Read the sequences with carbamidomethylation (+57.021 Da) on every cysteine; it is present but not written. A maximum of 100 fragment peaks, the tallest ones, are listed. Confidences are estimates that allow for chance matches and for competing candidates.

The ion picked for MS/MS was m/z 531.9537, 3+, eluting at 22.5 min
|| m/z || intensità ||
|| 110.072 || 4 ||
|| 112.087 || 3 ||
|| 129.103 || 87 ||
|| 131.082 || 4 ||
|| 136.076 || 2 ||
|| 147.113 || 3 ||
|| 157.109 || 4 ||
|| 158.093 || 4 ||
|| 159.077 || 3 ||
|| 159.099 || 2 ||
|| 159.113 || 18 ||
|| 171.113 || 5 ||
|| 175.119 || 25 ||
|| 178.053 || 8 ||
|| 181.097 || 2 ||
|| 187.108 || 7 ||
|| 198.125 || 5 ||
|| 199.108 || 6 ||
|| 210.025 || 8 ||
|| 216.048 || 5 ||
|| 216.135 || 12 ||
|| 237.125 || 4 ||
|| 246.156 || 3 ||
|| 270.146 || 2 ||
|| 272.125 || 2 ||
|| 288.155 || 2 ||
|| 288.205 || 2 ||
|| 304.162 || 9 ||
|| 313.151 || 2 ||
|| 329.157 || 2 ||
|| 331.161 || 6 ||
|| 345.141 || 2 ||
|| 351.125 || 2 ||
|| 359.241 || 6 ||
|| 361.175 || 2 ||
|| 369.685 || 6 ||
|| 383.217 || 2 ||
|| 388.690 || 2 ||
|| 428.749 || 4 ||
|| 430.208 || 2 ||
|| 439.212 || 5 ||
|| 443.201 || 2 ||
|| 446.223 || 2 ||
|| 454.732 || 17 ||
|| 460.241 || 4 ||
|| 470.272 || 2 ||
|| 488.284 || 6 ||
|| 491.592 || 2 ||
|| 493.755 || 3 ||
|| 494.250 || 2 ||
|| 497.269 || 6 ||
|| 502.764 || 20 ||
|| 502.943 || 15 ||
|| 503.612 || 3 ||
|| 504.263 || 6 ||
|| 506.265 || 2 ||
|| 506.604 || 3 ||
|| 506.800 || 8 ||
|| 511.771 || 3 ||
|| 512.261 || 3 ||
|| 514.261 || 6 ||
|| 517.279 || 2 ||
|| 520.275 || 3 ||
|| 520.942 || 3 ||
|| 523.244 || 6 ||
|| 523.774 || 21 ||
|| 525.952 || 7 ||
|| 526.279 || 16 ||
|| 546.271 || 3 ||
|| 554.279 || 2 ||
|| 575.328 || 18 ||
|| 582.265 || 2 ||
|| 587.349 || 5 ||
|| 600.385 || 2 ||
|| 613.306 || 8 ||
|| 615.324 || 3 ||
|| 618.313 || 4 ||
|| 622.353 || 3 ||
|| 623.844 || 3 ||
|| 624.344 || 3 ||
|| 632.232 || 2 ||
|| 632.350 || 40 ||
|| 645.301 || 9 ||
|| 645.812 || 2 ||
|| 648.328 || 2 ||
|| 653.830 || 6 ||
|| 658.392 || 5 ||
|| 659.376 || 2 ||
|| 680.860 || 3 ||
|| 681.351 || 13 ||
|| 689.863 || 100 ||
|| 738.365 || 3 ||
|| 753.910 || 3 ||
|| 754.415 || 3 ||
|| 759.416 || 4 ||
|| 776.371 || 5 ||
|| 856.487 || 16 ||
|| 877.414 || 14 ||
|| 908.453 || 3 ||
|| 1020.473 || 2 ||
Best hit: SKDNHRPTAVEALR [99%]
Mods: none | Elemental formula: C66H112N24O22 | Theoretical neutral mass: 1592.8383 Da | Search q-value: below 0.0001 | Protein match: Uncharacterized protein (Esi_0148_0063, D8LFF2) | Residues: 140-153 | Organism: Ectocarpus siliculosus | Measured neutral mass: 1592.839 Da | Residues the ladder does not order: P7-T8
Annotation:
* 110.072 = Imm-H
* 112.087 = Imm-R-NH3
* 157.109 = y1-H2O+
* 158.093 = y1-NH3+
* 171.113 = int(AV)
* 175.119 = y1+
* 198.125 = b2-H2O+
* 199.108 = b2-NH3+
* 216.135 = b2+
* 270.146 = int(PTA)
* 288.205 = y2+
* 313.151 = b3-H2O+
* 331.161 = b3+
* 359.241 = y3+
* 361.175 = b6-NH3++
* 369.685 = b6++
* 428.749 = y8++
* 460.241 = y12+++
* 470.272 = y4-H2O+
* 488.284 = y4+
* 502.943 = y13+++
* 506.800 = y9++
* 525.952 = prec-H2O+++
* 526.279 = prec-NH3+++
* 575.328 = y10++
* 582.265 = b5+
* 587.349 = y5+
* 618.313 = b11++
* 623.844 = y11-NH3++
* 624.344 = y11-NH3++ isotope
* 632.350 = y11++
* 653.830 = b12++
* 658.392 = y6+
* 680.860 = y12-H2O++
* 681.351 = y12-NH3++
* 689.863 = y12++
* 738.365 = b6+
* 753.910 = y13++
* 754.415 = y13++ isotope
* 856.487 = y8+

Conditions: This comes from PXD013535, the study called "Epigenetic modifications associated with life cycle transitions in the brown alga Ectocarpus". The specimen is from Ectocarpus siliculosus. Recorded for this sample: strain: Ec32; material: histones from isolated nuclei; extract: acid-extracted histones, SDS-PAGE gel band, protease digest. For digestion, trypsin was used. Instrument: Q Exactive HF-X; fragmentation: HCD.